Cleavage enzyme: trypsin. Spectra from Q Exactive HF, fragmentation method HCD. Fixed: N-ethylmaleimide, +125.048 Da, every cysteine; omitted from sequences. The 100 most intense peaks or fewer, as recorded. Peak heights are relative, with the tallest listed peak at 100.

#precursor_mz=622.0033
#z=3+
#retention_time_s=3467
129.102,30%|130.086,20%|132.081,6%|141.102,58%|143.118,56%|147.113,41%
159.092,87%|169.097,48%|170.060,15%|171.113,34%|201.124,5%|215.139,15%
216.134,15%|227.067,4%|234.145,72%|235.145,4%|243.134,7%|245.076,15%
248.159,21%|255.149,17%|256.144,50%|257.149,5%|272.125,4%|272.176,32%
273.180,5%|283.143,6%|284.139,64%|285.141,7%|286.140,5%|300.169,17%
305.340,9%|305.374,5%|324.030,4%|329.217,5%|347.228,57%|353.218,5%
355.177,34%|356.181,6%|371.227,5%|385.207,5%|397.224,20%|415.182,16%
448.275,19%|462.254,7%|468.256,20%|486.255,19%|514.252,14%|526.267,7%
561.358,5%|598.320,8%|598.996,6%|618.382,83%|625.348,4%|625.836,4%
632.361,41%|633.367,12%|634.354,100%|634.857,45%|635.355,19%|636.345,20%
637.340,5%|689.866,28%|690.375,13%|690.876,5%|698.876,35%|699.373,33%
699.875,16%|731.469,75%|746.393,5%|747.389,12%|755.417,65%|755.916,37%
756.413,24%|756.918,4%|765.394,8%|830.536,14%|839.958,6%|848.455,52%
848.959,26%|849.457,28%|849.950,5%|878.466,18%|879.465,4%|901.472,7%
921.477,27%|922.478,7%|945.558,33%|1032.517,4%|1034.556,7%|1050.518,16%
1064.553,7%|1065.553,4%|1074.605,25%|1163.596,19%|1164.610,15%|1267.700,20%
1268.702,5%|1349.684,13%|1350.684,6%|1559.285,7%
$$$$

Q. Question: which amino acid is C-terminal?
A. Residue: lysine (K).

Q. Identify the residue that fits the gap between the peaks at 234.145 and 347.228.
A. With a residue mass of 113.084, leucine or isoleucine (L/I) matches the gap of 113.083.

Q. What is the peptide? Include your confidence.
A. APWLEPLRGPN(deam)GLDLSK (99%)

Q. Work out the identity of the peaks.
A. [(147.113, "y1"), (234.145, "y2"), (347.228, "y3"), (462.254, "y4"), (632.361, "y6"), (747.389, "y7"), (1267.700, "y12"), (634.354, "y12²⁺"), (698.876, "y13²⁺"), (755.417, "y14²⁺"), (848.455, "y15²⁺"), (598.320, "y16³⁺"), (169.097, "b2"), (355.177, "b3"), (468.256, "b4"), (129.102, "y1-H2O"), (130.086, "y1-NH3"), (216.134, "y2-H2O"), (329.217, "y3-H2O"), (625.348, "y12-H2O²⁺"), (625.836, "y12-NH3²⁺"), (689.866, "y13-H2O²⁺"), (141.102, "a2"), (143.118, "GL-CO internal"), (171.113, "GL internal"), (201.124, "LS internal"), (215.139, "LE-CO internal"), (243.134, "LE internal"), (256.144, "PW-CO internal"), (272.176, "WL-CO internal"), (284.139, "PW internal"), (286.140, "N(deam)GL internal"), (300.169, "WL internal"), (397.224, "PWL internal"), (526.267, "PWLE internal"), (636.345, "PLRGPN(deam) internal"), (159.092, "W immonium"), (257.149, "PW-CO internal M+1"), (273.180, "WL-CO internal M+1"), (285.141, "PW internal M+1"), (356.181, "b3 M+1"), (633.367, "y6 M+1"), (634.857, "y12²⁺ M+1"), (635.355, "y12²⁺ M+2"), (699.373, "y13²⁺ M+1"), (699.875, "y13²⁺ M+2"), (755.916, "y14²⁺ M+1"), (756.413, "y14²⁺ M+2"), (756.918, "y14²⁺ M+3"), (848.959, "y15²⁺ M+1"), (849.457, "y15²⁺ M+2"), (1268.702, "y12 M+1")]